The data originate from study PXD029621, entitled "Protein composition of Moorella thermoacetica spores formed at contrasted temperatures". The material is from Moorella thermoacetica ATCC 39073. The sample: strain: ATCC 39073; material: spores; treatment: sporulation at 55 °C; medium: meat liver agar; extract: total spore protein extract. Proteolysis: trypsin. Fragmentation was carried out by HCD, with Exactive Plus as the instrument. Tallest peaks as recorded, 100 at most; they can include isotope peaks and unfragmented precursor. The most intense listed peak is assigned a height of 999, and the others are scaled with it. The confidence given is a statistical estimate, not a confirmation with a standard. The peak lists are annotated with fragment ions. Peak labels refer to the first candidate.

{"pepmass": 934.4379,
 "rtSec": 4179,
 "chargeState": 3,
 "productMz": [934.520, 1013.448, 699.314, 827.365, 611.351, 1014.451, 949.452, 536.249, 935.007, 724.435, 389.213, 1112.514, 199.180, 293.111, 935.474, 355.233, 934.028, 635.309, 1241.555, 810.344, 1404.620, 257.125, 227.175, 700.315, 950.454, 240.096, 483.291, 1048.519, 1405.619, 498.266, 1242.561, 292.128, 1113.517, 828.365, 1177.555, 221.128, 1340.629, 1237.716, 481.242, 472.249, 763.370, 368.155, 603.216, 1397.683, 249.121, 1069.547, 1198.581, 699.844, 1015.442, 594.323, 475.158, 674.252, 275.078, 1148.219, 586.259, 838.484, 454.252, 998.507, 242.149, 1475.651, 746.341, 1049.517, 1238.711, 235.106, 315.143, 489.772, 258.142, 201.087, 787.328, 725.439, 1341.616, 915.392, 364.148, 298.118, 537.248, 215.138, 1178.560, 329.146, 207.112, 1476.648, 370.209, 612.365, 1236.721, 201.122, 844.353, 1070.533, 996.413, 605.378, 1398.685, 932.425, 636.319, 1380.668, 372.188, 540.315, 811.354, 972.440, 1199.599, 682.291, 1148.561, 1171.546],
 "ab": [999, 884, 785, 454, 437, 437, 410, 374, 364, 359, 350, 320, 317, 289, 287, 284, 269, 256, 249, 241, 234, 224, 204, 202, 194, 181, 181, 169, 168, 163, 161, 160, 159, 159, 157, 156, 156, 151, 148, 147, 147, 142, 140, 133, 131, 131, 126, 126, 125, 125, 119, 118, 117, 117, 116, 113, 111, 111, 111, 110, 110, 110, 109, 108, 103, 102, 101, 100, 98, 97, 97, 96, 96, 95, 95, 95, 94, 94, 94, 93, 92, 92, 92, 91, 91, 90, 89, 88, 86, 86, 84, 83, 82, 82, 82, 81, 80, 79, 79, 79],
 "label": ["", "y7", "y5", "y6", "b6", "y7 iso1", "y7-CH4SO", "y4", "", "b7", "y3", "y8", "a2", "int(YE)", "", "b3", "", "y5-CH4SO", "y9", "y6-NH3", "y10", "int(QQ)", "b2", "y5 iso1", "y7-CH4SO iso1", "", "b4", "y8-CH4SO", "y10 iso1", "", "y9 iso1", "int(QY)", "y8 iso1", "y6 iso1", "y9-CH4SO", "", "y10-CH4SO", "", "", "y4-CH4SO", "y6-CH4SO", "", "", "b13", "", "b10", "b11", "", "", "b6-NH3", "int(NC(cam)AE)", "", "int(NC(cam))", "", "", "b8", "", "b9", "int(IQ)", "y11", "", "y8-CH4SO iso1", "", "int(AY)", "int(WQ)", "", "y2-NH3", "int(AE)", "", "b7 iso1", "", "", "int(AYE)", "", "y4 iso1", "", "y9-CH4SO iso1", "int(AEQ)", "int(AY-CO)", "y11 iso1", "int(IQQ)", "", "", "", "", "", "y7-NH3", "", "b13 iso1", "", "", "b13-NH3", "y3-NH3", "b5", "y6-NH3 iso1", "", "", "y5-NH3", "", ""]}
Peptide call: IIQQGAINC(cam)AEQAYEVWQYM(ox)NQK
Confidence: high, 99%
Mods: carbamidomethylation on C9 and oxidation on M20 | Formula: C122H185N33O39S2 | Calculated monoisotopic mass: 2800.2949 Da | Precursor mass error: -1.1 ppm | Explained intensity: 68% | Backbone bonds with an ion: 19 of 22 | Neutral mass: 2800.292 Da | Residues whose order the peaks leave open: N21-K23